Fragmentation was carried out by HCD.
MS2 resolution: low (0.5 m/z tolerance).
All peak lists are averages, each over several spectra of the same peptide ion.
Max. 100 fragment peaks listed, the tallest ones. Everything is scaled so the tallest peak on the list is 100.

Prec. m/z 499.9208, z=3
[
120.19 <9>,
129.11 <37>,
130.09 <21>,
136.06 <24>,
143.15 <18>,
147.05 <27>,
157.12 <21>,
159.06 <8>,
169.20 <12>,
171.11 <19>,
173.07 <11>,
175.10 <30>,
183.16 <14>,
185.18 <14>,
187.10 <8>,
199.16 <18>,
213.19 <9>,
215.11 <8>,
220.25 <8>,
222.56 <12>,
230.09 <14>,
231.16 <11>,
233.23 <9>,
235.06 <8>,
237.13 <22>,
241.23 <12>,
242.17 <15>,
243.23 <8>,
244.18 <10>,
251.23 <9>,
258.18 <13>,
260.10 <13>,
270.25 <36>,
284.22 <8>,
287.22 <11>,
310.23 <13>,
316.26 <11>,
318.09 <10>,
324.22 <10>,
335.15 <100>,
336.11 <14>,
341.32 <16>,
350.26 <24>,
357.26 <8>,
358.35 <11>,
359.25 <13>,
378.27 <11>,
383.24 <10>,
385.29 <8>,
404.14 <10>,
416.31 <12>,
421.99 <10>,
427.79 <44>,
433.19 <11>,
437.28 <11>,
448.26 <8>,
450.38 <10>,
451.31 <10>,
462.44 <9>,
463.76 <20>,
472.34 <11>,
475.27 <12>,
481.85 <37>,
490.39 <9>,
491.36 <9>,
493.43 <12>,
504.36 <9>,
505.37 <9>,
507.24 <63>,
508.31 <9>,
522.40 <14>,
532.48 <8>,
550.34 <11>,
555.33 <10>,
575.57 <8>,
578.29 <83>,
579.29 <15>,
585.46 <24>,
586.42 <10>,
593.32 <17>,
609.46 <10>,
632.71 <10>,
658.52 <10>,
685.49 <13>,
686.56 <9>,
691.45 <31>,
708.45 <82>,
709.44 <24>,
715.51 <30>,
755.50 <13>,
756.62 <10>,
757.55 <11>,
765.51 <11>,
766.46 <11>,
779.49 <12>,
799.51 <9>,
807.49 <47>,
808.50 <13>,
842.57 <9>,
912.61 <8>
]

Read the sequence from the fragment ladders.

Neutral precursor mass: 1496.741 Da, from m/z 499.9208 at charge 3+.

y series (read from the C-terminus; start 19.018, water plus a proton):
y1 175.10: +156.08 = R
y ion 335.15: +160.05 = a gap that could be C + G
y ion 507.24: +172.09 = a gap that could be A + T, or D + G
y ion 578.29: +71.05 = A
y ion 691.45: +113.16 = L/I
Remaining mass between the last y ion and MH+: 806.30 = a stretch that the mass alone does not identify

From a start of one proton (1.007), the b ions read from the N-terminal end:
b2 237.13: +236.12 = a gap that could be H + V
b3 350.26: +113.13 = L/I
b4 451.31: +101.05 = T
b5 522.40: +71.09 = A
b6 593.32: +70.92 = A
b7 708.45: +115.13 = D
b8 807.49: +99.04 = V

Reading, N- to C-terminus: {236.12}LTAADVLA{172.09}{160.05}R (unresolved stretches are given as masses). Read L as L or I.

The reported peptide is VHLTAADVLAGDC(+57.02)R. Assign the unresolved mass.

236.12: VH, 236.127 by calculation
172.09: GD, 172.048 by calculation
160.05: C(+57.02), 160.031 by calculation
Calculated mass 1496.741 Da; observed 1496.741 Da.

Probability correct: 0.99
Fragment assignments: 157.12 is y1-18 | 175.10 is y1 | 237.13 is b2 | 335.15 is y2 | 350.26 is b3 | 451.31 is b4 | 504.36 is b5-18 | 507.24 is y4 | 508.31 is y4 M+1 | 522.40 is b5 | 575.57 is b6-18 | 578.29 is y5 | 579.29 is y5 M+1 | 593.32 is b6 | 691.45 is y6 | 708.45 is b7 | 709.44 is b7 M+1 | 807.49 is b8 | 808.50 is b8 M+1